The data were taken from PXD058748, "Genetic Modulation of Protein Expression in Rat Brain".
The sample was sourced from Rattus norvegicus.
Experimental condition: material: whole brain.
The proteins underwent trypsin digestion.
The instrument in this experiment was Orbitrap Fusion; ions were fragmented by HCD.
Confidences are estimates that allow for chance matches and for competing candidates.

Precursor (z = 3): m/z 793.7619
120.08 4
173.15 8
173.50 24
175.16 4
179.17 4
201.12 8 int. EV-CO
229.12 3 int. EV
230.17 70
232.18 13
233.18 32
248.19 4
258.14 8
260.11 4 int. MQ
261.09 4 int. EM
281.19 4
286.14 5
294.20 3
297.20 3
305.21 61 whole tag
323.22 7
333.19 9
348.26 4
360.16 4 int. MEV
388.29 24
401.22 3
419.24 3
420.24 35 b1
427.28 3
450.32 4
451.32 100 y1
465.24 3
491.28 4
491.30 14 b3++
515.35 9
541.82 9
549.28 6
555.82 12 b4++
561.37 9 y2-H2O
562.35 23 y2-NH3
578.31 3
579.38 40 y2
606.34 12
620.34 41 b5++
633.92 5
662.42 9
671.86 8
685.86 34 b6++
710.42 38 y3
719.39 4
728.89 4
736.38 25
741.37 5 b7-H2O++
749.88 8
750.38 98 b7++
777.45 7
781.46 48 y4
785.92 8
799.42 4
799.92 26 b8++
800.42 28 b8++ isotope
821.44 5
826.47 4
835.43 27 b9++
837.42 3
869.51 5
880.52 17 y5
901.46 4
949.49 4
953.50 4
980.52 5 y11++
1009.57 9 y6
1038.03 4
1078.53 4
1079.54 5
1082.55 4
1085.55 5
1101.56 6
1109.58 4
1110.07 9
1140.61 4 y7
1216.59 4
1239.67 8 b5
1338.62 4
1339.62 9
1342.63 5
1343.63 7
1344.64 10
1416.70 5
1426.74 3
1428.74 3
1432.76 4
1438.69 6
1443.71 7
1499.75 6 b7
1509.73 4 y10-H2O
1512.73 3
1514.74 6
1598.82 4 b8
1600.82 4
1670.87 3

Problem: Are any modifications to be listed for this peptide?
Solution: Yes. Present: a TMTpro tag on the N-terminus, a TMTpro tag on K2 and a TMTpro tag on K12.

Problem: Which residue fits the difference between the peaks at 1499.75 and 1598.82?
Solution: Observed difference: 99.07. Matching residue: valine (V). Residue mass: 99.07.

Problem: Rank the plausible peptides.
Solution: (+304.21)-DK(+304.21)EEEMEVAMQK(+304.21), probability 99%

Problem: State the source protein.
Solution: Serine/threonine-protein kinase MRCK beta (Cdc42bpb, Q7TT49), residues 600 to 611.

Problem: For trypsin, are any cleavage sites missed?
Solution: Total missed: 1 (after K2).

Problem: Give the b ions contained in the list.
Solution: b1, b3, b4, b5, b6, b7, b8 and b9.